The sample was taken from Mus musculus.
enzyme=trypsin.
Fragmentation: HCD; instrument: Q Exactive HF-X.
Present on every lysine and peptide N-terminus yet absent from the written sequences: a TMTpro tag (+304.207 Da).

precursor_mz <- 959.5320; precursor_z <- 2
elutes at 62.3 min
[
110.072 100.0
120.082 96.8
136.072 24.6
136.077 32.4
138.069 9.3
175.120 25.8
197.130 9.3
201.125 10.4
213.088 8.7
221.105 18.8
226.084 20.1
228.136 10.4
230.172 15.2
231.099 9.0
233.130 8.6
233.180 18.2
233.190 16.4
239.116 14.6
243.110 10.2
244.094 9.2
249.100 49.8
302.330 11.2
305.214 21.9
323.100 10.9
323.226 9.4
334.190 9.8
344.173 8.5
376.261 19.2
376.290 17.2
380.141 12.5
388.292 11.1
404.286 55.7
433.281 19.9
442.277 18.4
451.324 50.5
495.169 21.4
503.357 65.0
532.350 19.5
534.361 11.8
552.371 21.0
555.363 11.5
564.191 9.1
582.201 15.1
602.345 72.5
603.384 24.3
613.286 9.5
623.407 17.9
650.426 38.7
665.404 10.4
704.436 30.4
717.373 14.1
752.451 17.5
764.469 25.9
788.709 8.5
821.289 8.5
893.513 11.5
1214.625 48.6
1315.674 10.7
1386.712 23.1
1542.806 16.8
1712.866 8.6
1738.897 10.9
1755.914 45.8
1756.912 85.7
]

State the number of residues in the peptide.
Residue count: 15.

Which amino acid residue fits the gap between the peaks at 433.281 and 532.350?
A difference of 99.069 is observed; it matches valine (V), residue mass 99.068.

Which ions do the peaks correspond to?
175.120 y_1+, 228.136 internal-GVA, 305.214 tag ion, 344.173 y_2-NH3+, 433.281 b_2+, 532.350 b_3+, 602.345 y_4+, 603.384 b_4+, 613.286 internal-PGLTED, 704.436 b_5+, 717.373 y_5+, 1214.625 y_10+, 1315.674 y_11+, 1386.712 y_12+, 1542.806 y_14+

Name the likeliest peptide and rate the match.
AGVATPGLTEDQLWR
Match confidence: confident

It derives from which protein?
Sideroflexin-3 (Sfxn3, Q91V61), residues 55 to 69.